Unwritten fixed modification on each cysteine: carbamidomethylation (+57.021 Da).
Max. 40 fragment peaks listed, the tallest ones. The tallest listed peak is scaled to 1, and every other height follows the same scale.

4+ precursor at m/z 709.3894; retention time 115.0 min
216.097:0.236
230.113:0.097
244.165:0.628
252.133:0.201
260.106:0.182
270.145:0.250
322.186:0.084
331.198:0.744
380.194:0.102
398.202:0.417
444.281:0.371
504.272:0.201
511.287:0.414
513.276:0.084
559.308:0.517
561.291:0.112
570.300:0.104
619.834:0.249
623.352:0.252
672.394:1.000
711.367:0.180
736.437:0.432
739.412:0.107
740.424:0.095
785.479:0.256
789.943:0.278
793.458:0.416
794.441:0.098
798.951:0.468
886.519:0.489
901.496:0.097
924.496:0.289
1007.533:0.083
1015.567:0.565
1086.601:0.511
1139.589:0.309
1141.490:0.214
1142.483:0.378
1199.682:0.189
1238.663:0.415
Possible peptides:
  IAHSTLLGMTNVPATQLAETLIDISPK	near certain
Calculated monoisotopic mass: 2833.5259 Da
Matched intensity: 89%
Protein's organism: Bacillus subtilis
Stretches of unproven order: I1-H3, S4-L6, P13-Q16, P26-K27
Matched peaks:
216.097:0.236 = internal TN
230.113:0.097 = internal TQ
244.165:0.628 = y(2)
252.133:0.201 = internal PAT-H2O
260.106:0.182 = unknown
270.145:0.250 = internal PAT
322.186:0.084 = b(3)
331.198:0.744 = y(3)
380.194:0.102 = unknown
398.202:0.417 = internal PATQ
444.281:0.371 = y(4)
504.272:0.201 = b(10)-H2O^2+
511.287:0.414 = internal PATQL
513.276:0.084 = b(10)^2+
559.308:0.517 = y(5)
561.291:0.112 = b(11)-H2O^2+
570.300:0.104 = b(11)^2+
619.834:0.249 = b(12)^2+
623.352:0.252 = b(6)
672.394:1.000 = y(6)
711.367:0.180 = unknown
736.437:0.432 = b(7)
739.412:0.107 = unknown
740.424:0.095 = unknown
785.479:0.256 = y(7)
789.943:0.278 = y(15)-H2O^2+
793.458:0.416 = b(8)
794.441:0.098 = unknown
798.951:0.468 = y(15)^2+
886.519:0.489 = y(8)
901.496:0.097 = b(18)-H2O^2+
924.496:0.289 = b(9)
1007.533:0.083 = b(10)-H2O
1015.567:0.565 = y(9)
1086.601:0.511 = y(10)
1139.589:0.309 = b(11)
1141.490:0.214 = unknown
1142.483:0.378 = unknown
1199.682:0.189 = y(11)
1238.663:0.415 = b(12)

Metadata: The study's record names Escherichia coli and Bacillus subtilis subsp. subtilis 6051-HGW. Sample conditions: strain: ATCC 6051; material: cells; medium: Bacillus minimal medium with glucose; treatment: glucose-2-13C labeling; dose: 0% 13C2 glucose (natural abundance). Protein digestion was performed with trypsin. Instrument: Q Exactive Plus, HCD.